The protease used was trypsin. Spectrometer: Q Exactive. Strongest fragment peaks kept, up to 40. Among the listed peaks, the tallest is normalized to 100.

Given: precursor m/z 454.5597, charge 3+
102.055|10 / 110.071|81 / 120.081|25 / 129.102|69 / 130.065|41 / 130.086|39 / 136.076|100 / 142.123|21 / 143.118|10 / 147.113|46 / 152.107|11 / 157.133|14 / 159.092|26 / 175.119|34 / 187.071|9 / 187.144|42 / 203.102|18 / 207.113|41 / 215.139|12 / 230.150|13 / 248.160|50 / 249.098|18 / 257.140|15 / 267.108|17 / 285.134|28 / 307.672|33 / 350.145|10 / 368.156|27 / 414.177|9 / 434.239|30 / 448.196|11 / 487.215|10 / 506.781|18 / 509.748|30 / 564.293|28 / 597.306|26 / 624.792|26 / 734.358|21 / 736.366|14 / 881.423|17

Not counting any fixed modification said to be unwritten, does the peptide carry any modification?
The answer is no.

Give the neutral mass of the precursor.
Take the m/z, subtract 1.00728, multiply what remains by 3, and you get 1360.657 Da.

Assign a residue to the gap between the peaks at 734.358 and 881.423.
That is a gap of 147.065, so it matches phenylalanine (F) (residue mass 147.068).

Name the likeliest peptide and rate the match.
LTEHFHYWTK
Confidence: very high, 99%

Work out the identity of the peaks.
[(102.055, "immonium E"), (110.071, "immonium H"), (120.081, "immonium F"), (129.102, "y1-H2O"), (130.086, "y1-NH3"), (136.076, "immonium Y"), (147.113, "y1"), (159.092, "immonium W"), (187.144, "a2"), (215.139, "b2"), (230.150, "y2-H2O"), (248.160, "y2"), (249.098, "int. EH-H2O"), (257.140, "int. HF-CO"), (267.108, "int. EH"), (285.134, "int. HF"), (350.145, "int. TEH-H2O"), (368.156, "int. TEH"), (414.177, "int. EHF"), (434.239, "y3"), (448.196, "int. FHY"), (509.748, "y7 2+"), (597.306, "y4"), (624.792, "y9 2+"), (734.358, "y5"), (881.423, "y6")]

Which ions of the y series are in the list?
y1, y2, y3, y4, y5, y6, y7 and y9.

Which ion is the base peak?
m/z 136.076 is due to immonium Y, that is, the immonium ion of tyrosine.

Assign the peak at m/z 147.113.
At m/z 147.113: y1, corresponding to the last residue (K), charge 1+.

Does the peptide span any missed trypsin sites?
It has none.